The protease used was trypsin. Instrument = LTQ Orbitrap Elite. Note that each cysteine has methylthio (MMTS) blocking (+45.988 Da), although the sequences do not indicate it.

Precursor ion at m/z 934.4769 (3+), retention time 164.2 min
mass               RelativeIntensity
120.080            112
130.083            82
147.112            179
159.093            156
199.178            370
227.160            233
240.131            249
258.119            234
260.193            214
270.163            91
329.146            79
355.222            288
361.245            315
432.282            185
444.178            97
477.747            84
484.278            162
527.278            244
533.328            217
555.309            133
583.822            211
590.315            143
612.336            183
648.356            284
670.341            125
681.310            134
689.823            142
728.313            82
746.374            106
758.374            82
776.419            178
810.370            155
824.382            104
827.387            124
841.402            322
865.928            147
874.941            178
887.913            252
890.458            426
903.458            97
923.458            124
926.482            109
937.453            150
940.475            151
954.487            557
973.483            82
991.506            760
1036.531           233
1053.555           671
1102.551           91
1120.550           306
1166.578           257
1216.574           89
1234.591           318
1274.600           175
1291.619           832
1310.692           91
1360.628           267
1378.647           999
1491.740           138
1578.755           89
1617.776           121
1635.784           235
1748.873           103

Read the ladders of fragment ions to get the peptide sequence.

The precursor has m/z 934.4769 and charge 3+, which gives a neutral mass of 2800.409 Da.

y series, read from the C-terminus, starting from water plus a proton (19.018):
y1 147.112: +128.094 = K
y2 260.193: +113.081 = L/I
y3 361.245: +101.052 = T
y4 432.282: +71.037 = A
y5 533.328: +101.046 = T
y6 648.356: +115.028 = D
y7 776.419: +128.063 = Q
y8 890.458: +114.039 = N
y9 991.506: +101.048 = T
y10 1120.550: +129.044 = E
y11 1234.591: +114.041 = N
y12 1291.619: +57.028 = G
y13 1378.647: +87.028 = S
y14 1491.740: +113.093 = L/I
y15 1578.755: +87.015 = S
y16 1635.784: +57.029 = G
y17 1748.873: +113.089 = L/I
Gap from the last y ion to MH+: 1052.54 = a gap, not read here

b ladder, read from the N-terminal end, beginning with a proton (1.007):
b(n) 484.278: +483.271 = a gap, not read here
b(n) 555.309: +71.031 = A
b(n) 670.341: +115.032 = D
b(n) 841.402: +171.061 = possibly G + N
b(n) 954.487: +113.085 = L/I
b(n) 1053.555: +99.068 = V
b(n) 1310.692: +257.137 = possibly E + K, or R + T

Putting the steps together: [gap 483.271]AD[gap 171.061]LVLGSLSGNETNQDTATLK. This is not a full sequence. I and L are not distinguished.

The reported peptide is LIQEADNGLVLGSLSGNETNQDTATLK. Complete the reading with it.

483.271 Da is LIQE, whose residues add up to 483.269.
171.061 Da is NG, whose residues add up to 171.064.
Calculated mass 2800.409 Da; observed 2800.409 Da.

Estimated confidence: 0.99
Assigned peaks:
147.112 y1
199.178 a2
260.193 y2
329.146 int(QEA)
361.245 y3
432.282 y4
484.278 b4
533.328 y5
555.309 b5
648.356 y6
670.341 b6
681.310 y13-NH3^2+
689.823 y13^2+
746.374 y14^2+
776.419 y7
824.382 b8-NH3
841.402 b8
865.928 y17-H2O^2+
874.941 y17^2+
890.458 y8
937.453 b9-NH3
954.487 b9
973.483 y9-H2O
991.506 y9
1036.531 b10-NH3
1053.555 b10
1102.551 y10-H2O
1120.550 y10
1216.574 y11-H2O
1234.591 y11
1274.600 y12-NH3
1291.619 y12
1310.692 b13
1360.628 y13-H2O
1378.647 y13
1491.740 y14
1578.755 y15
1617.776 y16-H2O
1635.784 y16
1748.873 y17